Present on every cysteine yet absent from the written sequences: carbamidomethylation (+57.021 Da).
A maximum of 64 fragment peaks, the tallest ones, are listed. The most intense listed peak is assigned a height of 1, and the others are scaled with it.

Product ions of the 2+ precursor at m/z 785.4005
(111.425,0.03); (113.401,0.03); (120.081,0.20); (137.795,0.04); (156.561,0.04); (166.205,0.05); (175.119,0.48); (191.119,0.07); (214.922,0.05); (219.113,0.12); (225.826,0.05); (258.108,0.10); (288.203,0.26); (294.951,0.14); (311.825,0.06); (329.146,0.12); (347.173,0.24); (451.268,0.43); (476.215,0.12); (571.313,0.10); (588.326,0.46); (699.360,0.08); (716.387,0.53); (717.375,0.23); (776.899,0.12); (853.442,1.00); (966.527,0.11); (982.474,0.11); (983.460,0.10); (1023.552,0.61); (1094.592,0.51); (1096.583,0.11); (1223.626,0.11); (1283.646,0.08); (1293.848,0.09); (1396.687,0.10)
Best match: FAQEAGLHQHYIR (0.99)
Molecular formula: C71H104N22O19
Error: +1.0 ppm
Explained intensity: 80%
Bond coverage: 11 of 12
From protein: Zinc finger protein 576 (ZNF576, Q9H609)
Precursor neutral mass: 1568.786 Da
Order taken from the database: F1-A2
Peak labels:
y1 175.119
y2 288.203
y3 451.268
y4 588.326
y5 716.387
y6 853.442
y7 966.527
y8 1023.552
y9 1094.592
y10 1223.626
b2 219.113
b3 347.173
b4 476.215
b9 982.474
y5-NH3 699.360
a2 191.119
QE internal 258.108
AQE internal 329.146
imm(F) 120.081

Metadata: This sample is of Homo sapiens origin. The peptide ions were fragmented by HCD.